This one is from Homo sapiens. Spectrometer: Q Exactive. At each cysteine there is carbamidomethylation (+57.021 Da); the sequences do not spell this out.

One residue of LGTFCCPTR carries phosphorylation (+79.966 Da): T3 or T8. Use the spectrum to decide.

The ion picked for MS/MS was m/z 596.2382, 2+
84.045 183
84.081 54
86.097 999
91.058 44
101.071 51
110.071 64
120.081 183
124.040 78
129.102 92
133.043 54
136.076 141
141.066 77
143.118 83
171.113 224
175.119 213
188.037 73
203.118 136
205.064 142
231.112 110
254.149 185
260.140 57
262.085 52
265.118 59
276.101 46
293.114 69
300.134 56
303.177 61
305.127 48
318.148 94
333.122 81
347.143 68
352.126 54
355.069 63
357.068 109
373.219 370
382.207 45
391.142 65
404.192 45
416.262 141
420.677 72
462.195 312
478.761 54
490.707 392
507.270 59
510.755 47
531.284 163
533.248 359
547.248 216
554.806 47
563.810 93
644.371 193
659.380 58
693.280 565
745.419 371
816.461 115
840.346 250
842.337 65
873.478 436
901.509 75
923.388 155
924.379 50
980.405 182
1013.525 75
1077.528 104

The ion evidence from y3 at 373.219, y4 at 533.248 and y5 at 693.280 matches a modified T3 and not a modification on T8. Position of the modification: T3. Written out: LGT(+79.97)FCCPTR.

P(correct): 0.99
Fragment matches:
- 175.12: y1
- 373.22: y3
- 533.25: y4
- 693.28: y5
- 347.14: y5^2
- 840.35: y6
- 420.68: y6^2
- 171.11: b2
- 352.13: b3
- 923.39: y7-H3PO4
- 462.20: y7-H3PO4^2
- 980.41: y8-H3PO4
- 490.71: y8-H3PO4^2
- 254.15: b3-H3PO4
- 143.12: a2
- 547.25: precursor-H3PO4^2
- 86.10: imm. L/I
- 120.08: imm. F
- 133.04: imm. C(cam)
- 924.38: y7-H3PO4 M+1